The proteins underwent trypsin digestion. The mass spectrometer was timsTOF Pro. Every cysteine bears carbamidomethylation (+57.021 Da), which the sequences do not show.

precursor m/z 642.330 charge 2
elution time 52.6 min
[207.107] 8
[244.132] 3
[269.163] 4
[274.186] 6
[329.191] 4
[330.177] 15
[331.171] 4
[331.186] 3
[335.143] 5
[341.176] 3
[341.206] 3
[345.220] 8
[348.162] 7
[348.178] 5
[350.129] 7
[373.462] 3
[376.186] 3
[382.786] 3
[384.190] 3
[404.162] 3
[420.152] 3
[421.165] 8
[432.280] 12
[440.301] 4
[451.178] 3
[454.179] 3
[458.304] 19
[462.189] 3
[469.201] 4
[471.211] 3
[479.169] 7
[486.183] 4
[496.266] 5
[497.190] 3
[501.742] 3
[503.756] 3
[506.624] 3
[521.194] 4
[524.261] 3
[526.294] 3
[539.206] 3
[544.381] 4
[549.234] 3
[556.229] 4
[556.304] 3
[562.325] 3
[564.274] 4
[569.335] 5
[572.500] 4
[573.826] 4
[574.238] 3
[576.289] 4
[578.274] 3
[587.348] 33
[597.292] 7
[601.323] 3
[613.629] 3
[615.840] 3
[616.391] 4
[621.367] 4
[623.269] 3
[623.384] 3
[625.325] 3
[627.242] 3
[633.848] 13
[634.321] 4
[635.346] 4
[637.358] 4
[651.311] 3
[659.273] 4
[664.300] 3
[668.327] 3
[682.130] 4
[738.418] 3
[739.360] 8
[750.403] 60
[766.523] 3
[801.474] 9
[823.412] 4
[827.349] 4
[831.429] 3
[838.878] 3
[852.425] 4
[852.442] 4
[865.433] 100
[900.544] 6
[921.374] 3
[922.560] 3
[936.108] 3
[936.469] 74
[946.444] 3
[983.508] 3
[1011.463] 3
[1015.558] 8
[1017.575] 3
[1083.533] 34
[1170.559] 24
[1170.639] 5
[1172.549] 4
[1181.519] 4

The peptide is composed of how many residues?
Its length is 11 residues.

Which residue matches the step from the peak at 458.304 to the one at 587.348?
The spacing comes out at 129.044. That corresponds to glutamate (E), residue mass 129.043.

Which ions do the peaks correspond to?
* 274.186 = y2
* 345.220 = y3
* 458.304 = y4
* 587.348 = y5
* 750.403 = y6
* 865.433 = y7
* 936.469 = y8
* 1083.533 = y9
* 1170.559 = y10
* 569.335 = y5-H2O
* 330.177 = b3-H2O
* 350.129 = int ADY
* 421.165 = int SFAD
* 479.169 = int ADYE

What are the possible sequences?
LSFADYELAVR
Confidence: 0.99
Alternatives: none in contention

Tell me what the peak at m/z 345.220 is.
The signal at m/z 345.220 corresponds to y3, namely the last 3 residues (AVR), charge 1+.

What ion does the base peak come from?
m/z: 865.433 | Ion: y7 | Description: the last 7 residues (DYELAVR), charge 1+